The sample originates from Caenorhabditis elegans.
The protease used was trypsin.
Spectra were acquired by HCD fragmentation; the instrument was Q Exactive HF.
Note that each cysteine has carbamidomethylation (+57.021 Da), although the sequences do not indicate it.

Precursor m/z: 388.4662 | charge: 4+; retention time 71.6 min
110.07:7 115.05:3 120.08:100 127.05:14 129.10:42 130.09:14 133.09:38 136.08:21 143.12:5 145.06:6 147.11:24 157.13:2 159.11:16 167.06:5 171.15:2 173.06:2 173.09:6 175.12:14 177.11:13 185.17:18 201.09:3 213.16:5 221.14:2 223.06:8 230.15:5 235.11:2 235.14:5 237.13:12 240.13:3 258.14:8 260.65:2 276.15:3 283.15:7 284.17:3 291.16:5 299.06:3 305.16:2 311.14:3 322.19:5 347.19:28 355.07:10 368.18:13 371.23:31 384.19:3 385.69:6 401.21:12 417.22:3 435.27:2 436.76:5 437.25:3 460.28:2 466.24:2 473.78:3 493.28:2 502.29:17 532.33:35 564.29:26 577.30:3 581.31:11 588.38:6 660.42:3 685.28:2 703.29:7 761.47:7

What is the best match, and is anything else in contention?
KQSGFGGQTKPIFR, probability 99%

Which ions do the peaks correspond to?
b2-H2O²⁺ 120.08
y1 175.12
b2-NH3 240.13
y2-NH3 305.16
y2 322.19
b4-NH3 384.19
b4 401.21
y3 435.27
y7-NH3²⁺ 436.76
y8²⁺ 473.78
y9-H2O²⁺ 493.28
y9²⁺ 502.29
y4 532.33
y5 660.42
y6 761.47

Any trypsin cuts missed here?
missed=1; after K1.

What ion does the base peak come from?
The ion observed at m/z 120.08 is b2-H2O²⁺. It represents the first 2 residues (KQ), charge 2+ after loss of water.

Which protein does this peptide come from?
Large ribosomal subunit protein eL42 (rpl-36A, P48166), residues 45 to 58.